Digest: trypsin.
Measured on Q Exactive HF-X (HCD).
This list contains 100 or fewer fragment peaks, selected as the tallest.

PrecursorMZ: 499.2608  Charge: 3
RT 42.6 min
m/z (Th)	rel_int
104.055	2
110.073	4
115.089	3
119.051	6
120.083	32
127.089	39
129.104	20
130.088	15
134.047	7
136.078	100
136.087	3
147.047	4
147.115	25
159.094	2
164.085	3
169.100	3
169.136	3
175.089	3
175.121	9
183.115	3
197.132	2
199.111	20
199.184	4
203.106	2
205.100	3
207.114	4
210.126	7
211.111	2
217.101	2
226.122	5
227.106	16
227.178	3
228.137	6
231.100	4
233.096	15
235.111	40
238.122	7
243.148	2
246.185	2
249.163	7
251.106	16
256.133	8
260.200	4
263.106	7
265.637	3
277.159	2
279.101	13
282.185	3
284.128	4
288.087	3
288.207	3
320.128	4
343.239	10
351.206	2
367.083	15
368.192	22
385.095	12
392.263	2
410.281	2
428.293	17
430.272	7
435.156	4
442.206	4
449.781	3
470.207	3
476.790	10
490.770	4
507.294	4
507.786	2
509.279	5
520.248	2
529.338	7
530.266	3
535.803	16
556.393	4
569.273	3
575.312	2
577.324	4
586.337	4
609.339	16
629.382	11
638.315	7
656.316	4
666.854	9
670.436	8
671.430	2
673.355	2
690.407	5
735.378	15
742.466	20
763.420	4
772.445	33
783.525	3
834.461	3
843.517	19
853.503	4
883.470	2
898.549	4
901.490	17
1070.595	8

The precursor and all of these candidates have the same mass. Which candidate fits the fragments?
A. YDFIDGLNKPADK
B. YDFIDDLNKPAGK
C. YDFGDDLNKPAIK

C fits best.

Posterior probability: 0.99
Peak annotations:
| m/z | ion |
|---|---|
| 147.115 | y(1) |
| 260.200 | y(2) |
| 428.293 | y(4) |
| 556.393 | y(5) |
| 670.436 | y(6) |
| 783.525 | y(7) |
| 392.263 | y(7)^2+ |
| 898.549 | y(8) |
| 449.781 | y(8)^2+ |
| 507.294 | y(9)^2+ |
| 1070.595 | y(10) |
| 535.803 | y(10)^2+ |
| 609.339 | y(11)^2+ |
| 666.854 | y(12)^2+ |
| 279.101 | b(2) |
| 129.104 | y(1)-18 |
| 130.088 | y(1)-17 |
| 410.281 | y(4)-18 |
| 251.106 | a(2) |
| 282.185 | int. PAI |
| 288.087 | int. GDD |
| 320.128 | int. DFG |
| 435.156 | int. DFGD |
| 120.083 | imm(F) |
| 136.078 | imm(Y) |